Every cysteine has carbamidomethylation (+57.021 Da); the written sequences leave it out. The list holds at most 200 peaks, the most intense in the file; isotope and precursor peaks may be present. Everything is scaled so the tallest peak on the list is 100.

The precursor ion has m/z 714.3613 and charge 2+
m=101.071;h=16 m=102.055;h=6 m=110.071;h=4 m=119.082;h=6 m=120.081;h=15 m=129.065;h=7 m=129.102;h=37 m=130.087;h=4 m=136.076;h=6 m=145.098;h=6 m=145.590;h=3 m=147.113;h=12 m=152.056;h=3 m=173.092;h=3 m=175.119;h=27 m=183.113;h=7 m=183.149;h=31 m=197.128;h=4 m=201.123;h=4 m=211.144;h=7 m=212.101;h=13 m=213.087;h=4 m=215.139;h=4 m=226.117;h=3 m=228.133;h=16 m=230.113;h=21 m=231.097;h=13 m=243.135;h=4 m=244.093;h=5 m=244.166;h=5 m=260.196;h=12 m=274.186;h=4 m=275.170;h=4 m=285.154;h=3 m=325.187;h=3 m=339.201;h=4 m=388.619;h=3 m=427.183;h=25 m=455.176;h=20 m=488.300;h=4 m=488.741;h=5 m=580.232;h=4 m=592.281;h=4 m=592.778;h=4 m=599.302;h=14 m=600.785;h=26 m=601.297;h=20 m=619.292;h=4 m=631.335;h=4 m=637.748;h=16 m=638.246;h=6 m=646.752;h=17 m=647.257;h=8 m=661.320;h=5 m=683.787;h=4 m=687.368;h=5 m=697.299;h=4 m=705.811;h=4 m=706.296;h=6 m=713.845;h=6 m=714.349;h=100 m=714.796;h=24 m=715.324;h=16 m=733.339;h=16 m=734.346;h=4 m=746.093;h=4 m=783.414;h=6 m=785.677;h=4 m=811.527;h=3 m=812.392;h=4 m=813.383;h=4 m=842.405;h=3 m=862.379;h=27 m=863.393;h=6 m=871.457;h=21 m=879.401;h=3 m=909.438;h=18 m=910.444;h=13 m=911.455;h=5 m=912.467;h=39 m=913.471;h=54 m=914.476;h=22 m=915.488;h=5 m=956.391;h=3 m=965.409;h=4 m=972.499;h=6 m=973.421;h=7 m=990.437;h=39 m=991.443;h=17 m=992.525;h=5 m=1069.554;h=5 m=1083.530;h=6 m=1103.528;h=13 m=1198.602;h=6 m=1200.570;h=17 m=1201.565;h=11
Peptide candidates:
1. LNPLQENCNAVR (probable, 90%)
Calculated mass: 1426.6987 Da | Precursor mass error: +6.5 ppm | Intensity explained: 34% | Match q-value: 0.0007 | From protein: Protein ENTREP2 (Entrep2, Q6A044) | Protein positions: 159-170
Peak annotations: 175.119 = y1 +R, 274.186 = y2 +V, 619.292 = y5 +CNA, 733.339 = y6 +N, 862.379 = y7 +E, 990.437 = y8 +Q, 1103.528 = y9 +L, 1200.570 = y10 +P, 600.785 = y10^2, 228.133 = b2 +LN, 325.187 = b3 +P, 973.421 = y8-NH3, 592.281 = y10-NH3^2, 714.349 = precursor^2, 285.154 = internal NAV, 339.201 = internal PLQ, 101.071 = Q immonium, 102.055 = E immonium, 592.778 = y10-NH3^2 13C, 734.346 = y6 13C, 991.443 = y8 13C, 1201.565 = y10 13C

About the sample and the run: Species of origin: Mus musculus. Recorded for this sample: material: whole brain; genotype: microglia-specific Grb2 knockout (Cx3cr1-Cre Grb2 fl/fl); health: hydrocephalus. Protein cleavage by trypsin. Instrument used: Q Exactive Plus. Fragmentation used: HCD.